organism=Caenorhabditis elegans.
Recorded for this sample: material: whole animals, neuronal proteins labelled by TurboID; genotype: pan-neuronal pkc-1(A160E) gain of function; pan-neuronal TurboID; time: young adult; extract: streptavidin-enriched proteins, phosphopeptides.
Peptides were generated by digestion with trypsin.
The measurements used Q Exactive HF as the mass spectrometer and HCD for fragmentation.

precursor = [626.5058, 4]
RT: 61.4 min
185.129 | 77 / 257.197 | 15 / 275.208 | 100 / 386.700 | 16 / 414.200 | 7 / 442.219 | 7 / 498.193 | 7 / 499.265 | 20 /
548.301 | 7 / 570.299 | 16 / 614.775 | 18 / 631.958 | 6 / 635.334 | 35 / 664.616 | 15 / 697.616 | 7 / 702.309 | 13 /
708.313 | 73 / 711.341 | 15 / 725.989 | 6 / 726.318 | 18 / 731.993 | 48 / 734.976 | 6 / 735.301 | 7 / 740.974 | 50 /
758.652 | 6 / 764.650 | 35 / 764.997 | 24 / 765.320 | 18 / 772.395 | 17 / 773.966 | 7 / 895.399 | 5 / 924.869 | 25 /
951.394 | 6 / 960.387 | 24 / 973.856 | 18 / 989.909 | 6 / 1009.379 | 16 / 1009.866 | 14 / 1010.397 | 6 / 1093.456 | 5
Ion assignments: b2 = 185.129, y2-18 = 257.197, y2 = 275.208, y7^2 = 386.700, b5 = 414.200, y8-18^2 = 442.219, y5 = 548.301, y11-98^2 = 614.775, y6 = 635.334, y7 = 772.395
Leading candidate: LAGGDIRPDS(+79.97)DT(+79.97)DEEHSSADKK - highly likely
Elemental formula: C94H153N29O47P2 | Error: -0.3 ppm | Bonds covered: 6 of 21 | From protein: Chromo domain-containing protein cec-1 (cec-1, P34618) | Protein positions: 117-138 | Protein's organism: Caenorhabditis elegans | Observed mass: 2501.994 Da | Stretches of unproven order: L1-A2, G3-D5, I6-E15, S18-D20